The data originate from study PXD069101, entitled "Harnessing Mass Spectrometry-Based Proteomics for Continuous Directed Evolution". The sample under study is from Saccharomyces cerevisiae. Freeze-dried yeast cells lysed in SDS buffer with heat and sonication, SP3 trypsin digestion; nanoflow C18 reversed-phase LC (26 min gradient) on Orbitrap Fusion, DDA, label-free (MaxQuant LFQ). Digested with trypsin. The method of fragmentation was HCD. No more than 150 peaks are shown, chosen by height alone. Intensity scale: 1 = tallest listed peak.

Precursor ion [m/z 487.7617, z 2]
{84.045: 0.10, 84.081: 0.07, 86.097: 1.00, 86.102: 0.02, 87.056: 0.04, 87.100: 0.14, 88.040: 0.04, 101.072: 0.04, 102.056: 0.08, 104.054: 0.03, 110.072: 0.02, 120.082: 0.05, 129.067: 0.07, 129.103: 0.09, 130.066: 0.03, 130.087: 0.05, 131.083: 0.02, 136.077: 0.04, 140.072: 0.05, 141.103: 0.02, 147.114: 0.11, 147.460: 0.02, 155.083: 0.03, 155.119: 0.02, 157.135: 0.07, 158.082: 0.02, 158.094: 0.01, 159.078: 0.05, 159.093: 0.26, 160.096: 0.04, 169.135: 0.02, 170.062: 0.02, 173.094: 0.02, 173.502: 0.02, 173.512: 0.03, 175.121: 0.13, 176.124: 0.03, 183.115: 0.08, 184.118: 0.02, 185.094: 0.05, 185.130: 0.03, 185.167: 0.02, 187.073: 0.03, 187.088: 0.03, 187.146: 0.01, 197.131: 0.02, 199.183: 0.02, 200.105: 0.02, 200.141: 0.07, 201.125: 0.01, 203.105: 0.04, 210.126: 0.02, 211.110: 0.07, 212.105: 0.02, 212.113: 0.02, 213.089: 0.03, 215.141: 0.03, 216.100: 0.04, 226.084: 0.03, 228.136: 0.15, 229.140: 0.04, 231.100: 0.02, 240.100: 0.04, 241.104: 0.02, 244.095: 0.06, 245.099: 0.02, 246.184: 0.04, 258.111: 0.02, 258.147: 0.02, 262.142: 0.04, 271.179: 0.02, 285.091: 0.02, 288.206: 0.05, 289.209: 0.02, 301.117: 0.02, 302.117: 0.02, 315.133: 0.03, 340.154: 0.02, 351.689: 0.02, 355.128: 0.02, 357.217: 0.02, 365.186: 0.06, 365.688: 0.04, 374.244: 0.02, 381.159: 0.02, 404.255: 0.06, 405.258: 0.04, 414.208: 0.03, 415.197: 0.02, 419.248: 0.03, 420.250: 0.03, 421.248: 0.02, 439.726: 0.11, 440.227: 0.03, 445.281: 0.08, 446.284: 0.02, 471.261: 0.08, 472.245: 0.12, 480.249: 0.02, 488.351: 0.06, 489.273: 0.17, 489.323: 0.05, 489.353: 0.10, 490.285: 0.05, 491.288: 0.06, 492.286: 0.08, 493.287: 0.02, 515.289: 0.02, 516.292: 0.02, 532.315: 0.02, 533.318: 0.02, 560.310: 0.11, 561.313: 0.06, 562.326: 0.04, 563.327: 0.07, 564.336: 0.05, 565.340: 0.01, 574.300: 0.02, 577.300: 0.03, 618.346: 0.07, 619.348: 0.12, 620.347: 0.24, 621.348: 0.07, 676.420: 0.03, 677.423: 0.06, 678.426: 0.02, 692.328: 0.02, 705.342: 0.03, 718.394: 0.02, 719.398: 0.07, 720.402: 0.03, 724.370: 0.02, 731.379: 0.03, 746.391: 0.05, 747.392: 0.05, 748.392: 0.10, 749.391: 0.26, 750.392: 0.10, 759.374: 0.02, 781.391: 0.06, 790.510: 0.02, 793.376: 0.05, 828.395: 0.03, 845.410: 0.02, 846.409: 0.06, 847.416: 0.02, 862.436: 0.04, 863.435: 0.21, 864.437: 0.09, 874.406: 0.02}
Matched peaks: 175.121: y1 +R, 288.206: y2 +I, 419.248: y3 +M, 490.285: y4 +A, 618.346: y6 +GA, 747.392: y7 +E, 228.136: b2 +IN, 158.094: y1-NH3, 271.179: y2-NH3, 210.126: b2-H2O, 211.110: b2-NH3, 340.154: b3-NH3, 200.141: a2, 200.105: int GAA, 240.100: int EGA-H2O, 258.111: int EGA, 301.117: int NEG, 84.045: imm(E-H2O), 86.097: imm(L/I), 87.056: imm(N), 102.056: imm(E), 104.054: imm(M), 87.100: imm(L/I) iso1, 176.124: y1 iso1, 212.113: b2-NH3 iso1, 229.140: b2 iso1, 241.104: int EGA-H2O iso1, 289.209: y2 iso1
Possible identities:
- INEGAAMIR | very strong
Mods: none; Molecular formula: C40H71N13O13S; Monoisotopic mass: 973.5015 Da; Matched intensity: 28%; Backbone bonds with an ion: 6 of 8; Order not fixed by the main ion series: I1-N2, G4-A5